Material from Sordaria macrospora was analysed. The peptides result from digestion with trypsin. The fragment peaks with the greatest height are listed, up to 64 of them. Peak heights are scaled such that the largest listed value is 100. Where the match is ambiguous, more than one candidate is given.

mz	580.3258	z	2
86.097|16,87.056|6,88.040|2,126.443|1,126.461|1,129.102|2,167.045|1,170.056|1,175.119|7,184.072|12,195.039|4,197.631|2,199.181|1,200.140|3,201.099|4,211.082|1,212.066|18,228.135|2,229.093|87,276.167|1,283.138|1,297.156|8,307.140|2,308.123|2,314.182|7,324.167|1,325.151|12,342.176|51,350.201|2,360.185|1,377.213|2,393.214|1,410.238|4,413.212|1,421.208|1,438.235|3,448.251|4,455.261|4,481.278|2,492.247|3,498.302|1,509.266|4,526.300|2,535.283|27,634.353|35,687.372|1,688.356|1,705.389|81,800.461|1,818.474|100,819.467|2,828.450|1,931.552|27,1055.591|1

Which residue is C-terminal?
R, that is, arginine.

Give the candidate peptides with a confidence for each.
NNILAVSATTR
Estimated confidence: near certain, 99%

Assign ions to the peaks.
175.119,y1 +R
276.167,y2 +T
377.213,y3 +T
448.251,y4 +A
535.283,y5 +S
634.353,y6 +V
705.389,y7 +A
818.474,y8 +L
931.552,y9 +I
229.093,b2 +NN
342.176,b3 +I
455.261,b4 +L
526.300,b5 +A
360.185,y3-17
687.372,y7-18
688.356,y7-17
800.461,y8-18
211.082,b2-18
212.066,b2-17
324.167,b3-18
325.151,b3-17
438.235,b4-17
509.266,b5-17
87.056,a1
201.099,a2
314.182,a3
498.302,a5
200.140,int NI-28
228.135,int NI
86.097,immonium L/I

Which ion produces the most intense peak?
Ion y8 is the peak at m/z 818.474: the last 8 residues (LAVSATTR), charge 1+.

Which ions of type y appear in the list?
y1, y2, y3, y4, y5, y6, y7, y8 and y9.

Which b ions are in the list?
b2, b3, b4 and b5.